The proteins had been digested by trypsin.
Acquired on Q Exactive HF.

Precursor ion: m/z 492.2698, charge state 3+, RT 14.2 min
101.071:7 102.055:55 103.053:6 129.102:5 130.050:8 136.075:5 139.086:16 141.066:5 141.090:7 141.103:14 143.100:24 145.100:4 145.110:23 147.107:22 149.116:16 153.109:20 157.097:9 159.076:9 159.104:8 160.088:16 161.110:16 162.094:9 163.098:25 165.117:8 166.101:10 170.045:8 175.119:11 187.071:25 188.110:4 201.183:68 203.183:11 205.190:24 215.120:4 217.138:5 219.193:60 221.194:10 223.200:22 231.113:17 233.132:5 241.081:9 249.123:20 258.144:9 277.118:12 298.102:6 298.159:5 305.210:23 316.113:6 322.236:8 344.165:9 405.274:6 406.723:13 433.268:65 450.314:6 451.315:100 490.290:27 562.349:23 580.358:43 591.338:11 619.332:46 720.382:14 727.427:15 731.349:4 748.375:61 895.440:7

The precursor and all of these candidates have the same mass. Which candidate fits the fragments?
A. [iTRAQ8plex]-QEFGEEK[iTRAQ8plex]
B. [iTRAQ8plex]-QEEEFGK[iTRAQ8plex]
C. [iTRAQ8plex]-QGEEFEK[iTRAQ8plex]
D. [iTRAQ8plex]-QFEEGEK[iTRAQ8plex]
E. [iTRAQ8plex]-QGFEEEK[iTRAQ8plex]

Best fit: C
Matched fragment ions of the b and y series: 4 for A, 2 for B, 8 for C, 4 for D and 5 for E.

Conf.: confident
Interpreted peaks: 101.07: imm Q, 102.06: imm E, 298.10: int(GEE-H2O), 305.21: cleaved tag, 316.11: int(GEE), 405.27: a1, 433.27: b1, 451.32: y1, 490.29: b2, 562.35: y2-H2O, 580.36: y2, 591.34: a3, 619.33: b3, 720.38: a4, 727.43: y3, 731.35: b4-NH3, 748.38: b4, 895.44: b5